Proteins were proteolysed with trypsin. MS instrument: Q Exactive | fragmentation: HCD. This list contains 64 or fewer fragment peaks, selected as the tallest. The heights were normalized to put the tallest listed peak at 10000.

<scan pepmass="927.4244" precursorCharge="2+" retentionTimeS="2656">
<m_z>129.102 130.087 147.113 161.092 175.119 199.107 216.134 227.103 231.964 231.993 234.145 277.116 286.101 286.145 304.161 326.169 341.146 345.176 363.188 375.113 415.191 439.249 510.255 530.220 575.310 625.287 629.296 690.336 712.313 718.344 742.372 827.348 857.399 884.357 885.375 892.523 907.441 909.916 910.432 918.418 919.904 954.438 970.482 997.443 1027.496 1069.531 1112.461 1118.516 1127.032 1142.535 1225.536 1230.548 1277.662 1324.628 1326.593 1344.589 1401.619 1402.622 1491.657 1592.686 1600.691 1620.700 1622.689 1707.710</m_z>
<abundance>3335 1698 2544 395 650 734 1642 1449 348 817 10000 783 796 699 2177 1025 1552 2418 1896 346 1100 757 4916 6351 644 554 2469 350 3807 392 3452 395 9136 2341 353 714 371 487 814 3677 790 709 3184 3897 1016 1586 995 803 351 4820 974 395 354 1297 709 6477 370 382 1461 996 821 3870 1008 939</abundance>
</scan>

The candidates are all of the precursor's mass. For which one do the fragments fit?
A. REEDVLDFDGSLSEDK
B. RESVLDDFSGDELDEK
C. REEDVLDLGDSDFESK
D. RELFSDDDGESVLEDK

The peptide is REEDVLDLGDSDFESK (C). Matched b and y ions per candidate: 12 for A, 2 for B, 24 for C and 3 for D.

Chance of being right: 99%
Peak identities: 129.102 is y1-H2O, 130.087 is y1-NH3, 147.113 is y1, 216.134 is y2-H2O, 234.145 is y2, 277.116 is internal-FE, 345.176 is y3-H2O, 363.188 is y3, 375.113 is internal-GDSD, 415.191 is b3, 510.255 is y4, 530.220 is b4, 625.287 is y5, 629.296 is b5, 712.313 is y6, 742.372 is b6, 827.348 is y7, 857.399 is b7, 884.357 is y8, 918.418 is precursor-H2O 2+, 970.482 is b8, 997.443 is y9, 1027.496 is b9, 1112.461 is y10, 1142.535 is b10, 1225.536 is y11, 1324.628 is y12, 1326.593 is b12-H2O, 1344.589 is b12, 1491.657 is b13, 1620.700 is b14, 1707.710 is b15